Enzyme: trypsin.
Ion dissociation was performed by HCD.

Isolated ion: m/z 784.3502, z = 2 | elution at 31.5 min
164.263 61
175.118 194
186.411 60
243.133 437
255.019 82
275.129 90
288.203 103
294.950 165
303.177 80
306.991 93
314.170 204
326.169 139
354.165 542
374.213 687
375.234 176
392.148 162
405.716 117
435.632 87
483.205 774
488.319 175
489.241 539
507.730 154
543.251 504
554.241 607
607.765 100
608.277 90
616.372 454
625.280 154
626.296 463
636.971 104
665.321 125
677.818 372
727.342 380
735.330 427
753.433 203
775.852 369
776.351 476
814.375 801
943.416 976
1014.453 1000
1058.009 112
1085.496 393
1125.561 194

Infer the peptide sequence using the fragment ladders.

A neutral mass of 1566.686 Da follows from the precursor at m/z 784.3502 with charge 2+.

In the y series, reading runs from the C-terminus and begins at water plus a proton (19.018):
y1 175.118: +156.100 = R
y2 303.177: +128.059 = Q
y3 374.213: +71.036 = A
y4 489.241: +115.028 = D
y5 626.296: +137.055 = H
y6 727.342: +101.046 = T
y7 814.375: +87.033 = S
y8 943.416: +129.041 = E
y9 1014.453: +71.037 = A
y10 1085.496: +71.043 = A
Last y -> MH+ (whole peptide): 482.20 = an unread stretch

b series read N-terminus first; origin at a proton (1.007):
b ion 354.165: +353.158 = an unread stretch
b ion 483.205: +129.040 = E
b ion 554.241: +71.036 = A
b ion 625.280: +71.039 = A

Reading, N- to C-terminus: [353.158 Da]EAAESTHDAQR (unresolved stretches are given as masses).

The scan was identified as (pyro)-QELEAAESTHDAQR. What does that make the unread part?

353.158 Da is (pyro)-QEL, whose residues add up to 353.159.
Calculated mass 1566.691 Da; observed 1566.686 Da.

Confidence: confident
Identified fragments:
| m/z | ion |
|---|---|
| 175.118 | y1+ +R |
| 303.177 | y2+ +Q |
| 374.213 | y3+ +A |
| 489.241 | y4+ +D |
| 626.296 | y5+ +H |
| 727.342 | y6+ +T |
| 814.375 | y7+ +S |
| 943.416 | y8+ +E |
| 1014.453 | y9+ +A |
| 507.730 | y9++ |
| 1085.496 | y10+ +A |
| 543.251 | y10++ |
| 607.765 | y11++ +E |
| 354.165 | b3+ +(pyro)-QEL |
| 483.205 | b4+ +E |
| 554.241 | b5+ +A |
| 625.280 | b6+ +A |
| 608.277 | y5-H2O+ |
| 326.169 | a3+ |
| 243.133 | int EL |
| 314.170 | int LEA |